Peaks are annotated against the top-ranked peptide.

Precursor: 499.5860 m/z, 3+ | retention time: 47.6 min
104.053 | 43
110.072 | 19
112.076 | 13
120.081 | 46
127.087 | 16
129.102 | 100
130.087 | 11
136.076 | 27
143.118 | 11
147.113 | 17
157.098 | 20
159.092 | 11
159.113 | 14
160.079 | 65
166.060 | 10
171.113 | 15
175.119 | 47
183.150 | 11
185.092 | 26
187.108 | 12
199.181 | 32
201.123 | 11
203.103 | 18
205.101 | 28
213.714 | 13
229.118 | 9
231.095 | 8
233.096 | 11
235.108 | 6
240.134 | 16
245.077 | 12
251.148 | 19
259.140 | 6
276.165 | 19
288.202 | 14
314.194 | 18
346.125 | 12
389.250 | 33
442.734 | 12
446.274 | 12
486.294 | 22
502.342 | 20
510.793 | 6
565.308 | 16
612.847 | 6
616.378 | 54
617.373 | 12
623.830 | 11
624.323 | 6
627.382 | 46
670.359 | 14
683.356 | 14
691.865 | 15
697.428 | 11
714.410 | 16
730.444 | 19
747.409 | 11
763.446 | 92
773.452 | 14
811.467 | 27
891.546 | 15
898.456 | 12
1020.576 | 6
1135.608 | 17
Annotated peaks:
175.12  y1
276.17  y2
389.25  y3
502.34  y4
616.38  y5
763.45  y6
891.55  y7
446.27  y7++
1020.58  y8
510.79  y8++
1135.61  y9
683.36  y11++
233.10  b2
259.14  y2-NH3
623.83  y10-H2O++
624.32  y10-NH3++
205.10  a2
346.13  int(TED)
104.05  immonium M
120.08  immonium F
Leading candidate: MTEDEKFNLITR (very strong, 99%)
Modifications: none
Formula: C64H105N17O22S
Calculated monoisotopic mass: 1495.7341 Da
Mass error: +1.4 ppm
Matched intensity: 38%
Bond coverage: 11 of 11
Measured neutral mass: 1495.736 Da
Order taken from the database: none

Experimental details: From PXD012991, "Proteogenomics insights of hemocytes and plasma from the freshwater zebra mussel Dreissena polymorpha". Sample organism: Dreissena polymorpha. The protein sample was treated with trypsin for digestion. Spectra were acquired on Q Exactive.